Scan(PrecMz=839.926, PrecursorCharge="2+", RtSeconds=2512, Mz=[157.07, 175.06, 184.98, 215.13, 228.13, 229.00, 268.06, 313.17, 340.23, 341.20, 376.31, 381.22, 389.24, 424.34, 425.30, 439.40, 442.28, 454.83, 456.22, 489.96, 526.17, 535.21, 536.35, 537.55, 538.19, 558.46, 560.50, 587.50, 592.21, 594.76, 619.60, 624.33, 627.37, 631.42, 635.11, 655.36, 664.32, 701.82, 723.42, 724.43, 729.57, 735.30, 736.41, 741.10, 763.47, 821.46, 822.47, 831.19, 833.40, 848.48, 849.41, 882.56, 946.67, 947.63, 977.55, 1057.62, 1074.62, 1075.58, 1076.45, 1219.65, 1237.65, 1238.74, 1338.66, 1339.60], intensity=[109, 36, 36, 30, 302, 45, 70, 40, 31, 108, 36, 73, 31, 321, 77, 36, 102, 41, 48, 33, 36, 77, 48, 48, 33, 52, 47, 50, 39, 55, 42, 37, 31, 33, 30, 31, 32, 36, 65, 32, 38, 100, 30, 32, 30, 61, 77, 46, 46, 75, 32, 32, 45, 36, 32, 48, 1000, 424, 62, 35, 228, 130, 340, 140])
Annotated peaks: 1074.62 y_9 | 1075.58 y_9 M+1 | 1338.66 y_11 | 424.34 b_4-H2O | 228.13 b_2 | 1237.65 y_10 | 1339.60 y_11 M+1 | 1238.74 y_10 M+1 | 157.07 b_1 | 341.20 b_3 | 442.28 b_4 | 735.30 y_6 | 425.30 b_4-H2O M+1 | 535.21 y_4 | 848.48 y_7 | 313.17 a_3 | 175.06 y_1 | 1219.65 y_10-H2O | 664.32 y_5 | 977.55 y_8 | 849.41 y_7 M+1 | 736.41 y_6 M+1
Top candidate: [Carbamyl]-LAITYPEIAEMQTR
Posterior probability: 85%
Lower-ranked matches: something else (confidence 15%)
Modifications: carbamylation on the N-terminus
Calculated mass: 1677.8396 Da
Bonds covered: 11 of 13
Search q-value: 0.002
Neutral mass: 1677.837 Da

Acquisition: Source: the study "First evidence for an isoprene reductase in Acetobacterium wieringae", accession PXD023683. An anaerobic enrichment culture dominated by Acetobacterium wieringae (with a minor Comamonas sp.) was grown on H2/bicarbonate with or without isoprene to find proteins involved in isoprene reduction to methylbutene. Label-free comparative metaproteomics of replicate cultures from both conditions was combined with metagenome-assembled genomes. Conditions of this sample: organism: enrichment culture (Acetobacterium wieringae and Comamonas sp.); material: cells; medium: H2/bicarbonate minimal medium; treatment: no isoprene; time: 10 days. Enzymatic digestion was performed using trypsin. Note that the data were acquired on Orbitrap Fusion Lumos with HCD fragmentation. Fragment m/z values are accurate only to about 0.5.